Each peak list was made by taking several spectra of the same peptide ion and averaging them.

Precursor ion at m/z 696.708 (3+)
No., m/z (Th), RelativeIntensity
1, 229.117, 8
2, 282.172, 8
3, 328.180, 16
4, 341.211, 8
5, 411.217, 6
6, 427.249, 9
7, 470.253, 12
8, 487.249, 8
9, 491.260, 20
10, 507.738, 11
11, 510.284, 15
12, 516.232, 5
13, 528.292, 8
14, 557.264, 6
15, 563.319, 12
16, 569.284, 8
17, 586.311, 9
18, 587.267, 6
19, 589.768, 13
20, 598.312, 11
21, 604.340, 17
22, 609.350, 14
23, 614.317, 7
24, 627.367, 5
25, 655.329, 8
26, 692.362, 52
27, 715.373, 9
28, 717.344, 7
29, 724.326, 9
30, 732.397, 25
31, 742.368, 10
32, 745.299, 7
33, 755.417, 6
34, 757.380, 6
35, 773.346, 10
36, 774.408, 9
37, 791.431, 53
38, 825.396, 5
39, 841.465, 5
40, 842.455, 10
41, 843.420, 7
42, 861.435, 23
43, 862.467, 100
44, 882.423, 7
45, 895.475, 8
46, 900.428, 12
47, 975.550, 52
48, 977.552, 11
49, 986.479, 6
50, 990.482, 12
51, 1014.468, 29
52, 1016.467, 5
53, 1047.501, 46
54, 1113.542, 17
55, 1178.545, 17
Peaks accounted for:
563.319: y4+
692.362: y5+ +E
791.431: y6+ +V
862.467: y7+ +A
975.550: y8+ +L
341.211: b4+
470.253: b5+ +E
598.312: b7+ +GA
655.329: b8+ +G
742.368: b9+ +S
843.420: b10+ +T
900.428: b11+ +G
1014.468: b12+ +N
1113.542: b13+ +V
774.408: y6-NH3+
586.311: y10-NH3++
986.479: y20-NH3++
825.396: b10-H2O+
882.423: b11-H2O+
229.117: internal VE
Interpretation: VAVAEGAGSTGNVLAVEQFIR
Reliability: almost certain
Modifications: none; Elemental formula: C91H150N26O30; Calculated monoisotopic mass: 2087.1011 Da; Intensity explained: 52%; Bonds covered: 13 of 20; Order taken from the database: V1-A4, G6-A7, Q18-R21

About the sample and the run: The sample material stems from Zea mays. Fragmentation technique: CID.